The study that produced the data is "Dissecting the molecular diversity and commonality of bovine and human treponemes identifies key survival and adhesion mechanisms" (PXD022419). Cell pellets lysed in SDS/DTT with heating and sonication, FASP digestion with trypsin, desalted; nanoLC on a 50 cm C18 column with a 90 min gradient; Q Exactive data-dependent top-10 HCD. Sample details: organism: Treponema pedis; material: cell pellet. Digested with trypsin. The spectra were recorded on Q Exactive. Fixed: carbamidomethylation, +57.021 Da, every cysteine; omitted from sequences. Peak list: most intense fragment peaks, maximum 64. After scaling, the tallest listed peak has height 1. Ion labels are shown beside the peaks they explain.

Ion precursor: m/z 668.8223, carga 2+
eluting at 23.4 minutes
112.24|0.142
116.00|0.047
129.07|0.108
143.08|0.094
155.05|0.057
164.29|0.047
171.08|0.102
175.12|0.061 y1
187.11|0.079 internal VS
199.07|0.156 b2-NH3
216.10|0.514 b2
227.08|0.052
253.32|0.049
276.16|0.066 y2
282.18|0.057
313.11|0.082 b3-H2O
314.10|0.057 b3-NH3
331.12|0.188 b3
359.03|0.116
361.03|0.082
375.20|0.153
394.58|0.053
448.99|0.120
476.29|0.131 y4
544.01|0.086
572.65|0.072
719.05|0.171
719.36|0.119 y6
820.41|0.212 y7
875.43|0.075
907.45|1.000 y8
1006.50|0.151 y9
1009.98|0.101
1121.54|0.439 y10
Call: NTDVSTNESITR
Assignment confidence: 99%
Alternative assignments: none close
Mods: none; Molecular formula: C52H89N17O24; Mass error: +2.5 ppm; Cleavages seen: 8 of 11; Order taken from the database: N1-T2, N7-E8, S9-I10